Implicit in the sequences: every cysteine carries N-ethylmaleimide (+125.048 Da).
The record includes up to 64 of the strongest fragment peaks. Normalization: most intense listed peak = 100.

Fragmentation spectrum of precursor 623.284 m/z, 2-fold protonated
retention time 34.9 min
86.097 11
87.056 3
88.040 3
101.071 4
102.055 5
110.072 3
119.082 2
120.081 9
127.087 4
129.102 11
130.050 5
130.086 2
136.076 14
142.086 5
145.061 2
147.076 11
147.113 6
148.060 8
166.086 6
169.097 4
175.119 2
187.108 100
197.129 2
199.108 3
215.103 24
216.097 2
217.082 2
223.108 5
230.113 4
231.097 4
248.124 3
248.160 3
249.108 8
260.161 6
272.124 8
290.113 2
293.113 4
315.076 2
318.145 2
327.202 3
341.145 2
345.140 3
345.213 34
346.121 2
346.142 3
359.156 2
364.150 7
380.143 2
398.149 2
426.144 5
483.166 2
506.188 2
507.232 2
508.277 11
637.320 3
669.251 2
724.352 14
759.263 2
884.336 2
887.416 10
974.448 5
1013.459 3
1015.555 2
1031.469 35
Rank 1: DVGSYSEYPTK (99%)
Mods: none; Molecular formula: C55H80N12O21; Backbone bonds with an ion: 9 of 10; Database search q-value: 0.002; Protein match: Cuticle protein (CELE_E04F6.8, Q19063); Protein's organism: Caenorhabditis elegans; Measured neutral mass: 1244.553 Da; Residues whose order the peaks leave open: D1-V2
Fragment ions:
86.097 11 unknown
87.056 3 unknown
88.040 3 a1
101.071 4 unknown
102.055 5 immonium E
110.072 3 unknown
119.082 2 unknown
120.081 9 unknown
127.087 4 unknown
129.102 11 y1-H2O
130.050 5 unknown
130.086 2 y1-NH3
136.076 14 immonium Y
142.086 5 unknown
145.061 2 internal-GS
147.076 11 unknown
147.113 6 y1
148.060 8 unknown
166.086 6 unknown
169.097 4 unknown
175.119 2 unknown
187.108 100 a2
197.129 2 unknown
199.108 3 internal-PT
215.103 24 b2
216.097 2 unknown
217.082 2 internal-SE
223.108 5 unknown
230.113 4 unknown
231.097 4 unknown
248.124 3 unknown
248.160 3 y2
249.108 8 unknown
260.161 6 unknown
272.124 8 b3
290.113 2 unknown
293.113 4 internal-EY
315.076 2 unknown
318.145 2 unknown
327.202 3 y3-H2O
341.145 2 b4-H2O
345.140 3 unknown
345.213 34 y3
346.121 2 unknown
346.142 3 unknown
359.156 2 b4
364.150 7 unknown
380.143 2 internal-YSE
398.149 2 unknown
426.144 5 unknown
483.166 2 unknown
506.188 2 unknown
507.232 2 y9-H2O 2+
508.277 11 y4
637.320 3 y5
669.251 2 unknown
724.352 14 y6
759.263 2 unknown
884.336 2 unknown
887.416 10 y7
974.448 5 y8
1013.459 3 y9-H2O
1015.555 2 unknown
1031.469 35 y9

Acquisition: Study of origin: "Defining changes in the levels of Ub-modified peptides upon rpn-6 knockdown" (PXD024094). The biological material was derived from Caenorhabditis elegans. Recorded for this sample: material: whole worms; genotype: wild type; time: day 5 of adulthood; extract: diGly (K-ε-GG) peptide enrichment; treatment: vector RNAi (control). Protease: trypsin. The instrument was Q Exactive HF, and the fragmentation method was HCD.